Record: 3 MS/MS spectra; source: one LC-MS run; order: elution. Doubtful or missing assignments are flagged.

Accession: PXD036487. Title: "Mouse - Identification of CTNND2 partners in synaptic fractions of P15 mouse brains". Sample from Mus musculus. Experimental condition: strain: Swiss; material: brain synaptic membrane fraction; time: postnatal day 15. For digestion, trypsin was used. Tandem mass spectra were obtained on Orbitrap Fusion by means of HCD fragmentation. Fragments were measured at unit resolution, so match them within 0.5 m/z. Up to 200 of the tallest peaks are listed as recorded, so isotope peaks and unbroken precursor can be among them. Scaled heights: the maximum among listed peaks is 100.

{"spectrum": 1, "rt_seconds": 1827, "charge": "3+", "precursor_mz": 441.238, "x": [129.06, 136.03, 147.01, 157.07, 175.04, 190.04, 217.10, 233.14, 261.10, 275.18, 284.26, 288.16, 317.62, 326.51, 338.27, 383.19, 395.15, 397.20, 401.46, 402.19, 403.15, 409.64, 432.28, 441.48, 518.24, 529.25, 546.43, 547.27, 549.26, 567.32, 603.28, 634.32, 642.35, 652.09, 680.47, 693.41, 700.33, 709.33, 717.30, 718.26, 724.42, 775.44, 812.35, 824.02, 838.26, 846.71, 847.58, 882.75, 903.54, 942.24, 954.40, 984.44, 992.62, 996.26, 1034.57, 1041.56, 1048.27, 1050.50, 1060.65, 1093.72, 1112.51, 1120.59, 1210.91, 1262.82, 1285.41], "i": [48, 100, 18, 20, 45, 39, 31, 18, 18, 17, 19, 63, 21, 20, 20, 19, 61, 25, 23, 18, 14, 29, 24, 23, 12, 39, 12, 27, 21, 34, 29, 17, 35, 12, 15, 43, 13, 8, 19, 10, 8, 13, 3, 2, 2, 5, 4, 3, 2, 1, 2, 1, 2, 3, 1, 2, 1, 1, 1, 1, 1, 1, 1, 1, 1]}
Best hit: [+42.0106]-M[+15.9949]SQLQM[+15.9949]KLLR (prob. 0.55)
Measured neutral mass: 1320.692 Da
What each peak is:
- 175.04: y1
- 288.16: y2
- 529.25: y4
- 567.32: y9++
- 190.04: b1
- 397.20: b6++
- 157.07: y1-H2O
- 383.19: y3-H2O
- 518.24: b4 or b8++

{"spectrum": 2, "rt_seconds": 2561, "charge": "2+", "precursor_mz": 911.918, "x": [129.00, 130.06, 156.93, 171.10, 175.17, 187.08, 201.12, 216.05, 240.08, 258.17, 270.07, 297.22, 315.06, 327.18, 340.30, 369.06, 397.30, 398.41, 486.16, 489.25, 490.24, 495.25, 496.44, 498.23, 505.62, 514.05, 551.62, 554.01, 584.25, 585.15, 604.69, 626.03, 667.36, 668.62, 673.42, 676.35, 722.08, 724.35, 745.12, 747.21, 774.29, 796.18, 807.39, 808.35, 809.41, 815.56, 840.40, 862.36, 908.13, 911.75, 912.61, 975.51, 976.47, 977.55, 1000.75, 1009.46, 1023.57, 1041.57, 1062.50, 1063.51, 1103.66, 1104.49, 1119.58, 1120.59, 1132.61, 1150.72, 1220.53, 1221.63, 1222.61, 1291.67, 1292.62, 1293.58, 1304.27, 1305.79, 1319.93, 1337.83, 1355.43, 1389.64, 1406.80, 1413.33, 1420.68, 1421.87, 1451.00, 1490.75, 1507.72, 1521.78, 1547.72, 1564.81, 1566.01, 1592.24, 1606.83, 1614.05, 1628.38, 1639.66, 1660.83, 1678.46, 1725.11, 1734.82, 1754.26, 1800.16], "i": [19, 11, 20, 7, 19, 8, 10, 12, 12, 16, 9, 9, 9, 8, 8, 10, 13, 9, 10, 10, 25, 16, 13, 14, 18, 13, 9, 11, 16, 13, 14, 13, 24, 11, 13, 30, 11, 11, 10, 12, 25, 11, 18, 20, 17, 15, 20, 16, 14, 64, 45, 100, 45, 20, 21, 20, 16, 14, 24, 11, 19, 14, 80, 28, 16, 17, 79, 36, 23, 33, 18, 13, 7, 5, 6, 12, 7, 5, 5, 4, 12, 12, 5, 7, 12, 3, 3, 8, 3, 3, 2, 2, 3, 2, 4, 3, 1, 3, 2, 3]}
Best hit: no reliable match
Measured neutral mass: 1821.821 Da

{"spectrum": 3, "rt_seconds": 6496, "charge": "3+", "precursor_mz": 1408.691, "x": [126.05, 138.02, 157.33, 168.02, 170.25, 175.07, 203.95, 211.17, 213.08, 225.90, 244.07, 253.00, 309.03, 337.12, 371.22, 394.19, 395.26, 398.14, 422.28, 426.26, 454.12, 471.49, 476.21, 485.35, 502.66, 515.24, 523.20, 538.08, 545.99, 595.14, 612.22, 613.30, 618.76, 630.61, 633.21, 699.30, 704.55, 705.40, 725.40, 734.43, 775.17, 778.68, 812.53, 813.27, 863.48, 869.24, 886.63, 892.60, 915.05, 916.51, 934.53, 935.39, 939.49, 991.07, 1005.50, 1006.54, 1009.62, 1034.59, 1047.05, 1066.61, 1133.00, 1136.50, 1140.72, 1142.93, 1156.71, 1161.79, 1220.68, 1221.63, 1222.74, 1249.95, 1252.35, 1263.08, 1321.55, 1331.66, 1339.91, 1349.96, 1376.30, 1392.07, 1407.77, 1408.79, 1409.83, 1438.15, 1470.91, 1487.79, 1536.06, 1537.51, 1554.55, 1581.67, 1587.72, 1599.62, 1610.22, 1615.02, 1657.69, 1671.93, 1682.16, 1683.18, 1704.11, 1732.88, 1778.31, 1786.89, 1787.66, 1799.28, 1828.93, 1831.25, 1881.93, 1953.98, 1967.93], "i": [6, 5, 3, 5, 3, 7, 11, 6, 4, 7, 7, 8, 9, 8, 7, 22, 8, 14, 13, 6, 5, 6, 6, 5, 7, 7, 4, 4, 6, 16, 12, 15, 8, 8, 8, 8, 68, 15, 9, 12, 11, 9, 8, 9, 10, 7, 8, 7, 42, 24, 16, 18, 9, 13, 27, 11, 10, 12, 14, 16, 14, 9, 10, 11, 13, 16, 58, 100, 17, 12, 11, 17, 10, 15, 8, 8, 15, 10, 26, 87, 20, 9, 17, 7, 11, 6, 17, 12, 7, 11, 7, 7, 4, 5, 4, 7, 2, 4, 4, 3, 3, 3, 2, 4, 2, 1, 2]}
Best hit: not identified
Measured neutral mass: 4223.051 Da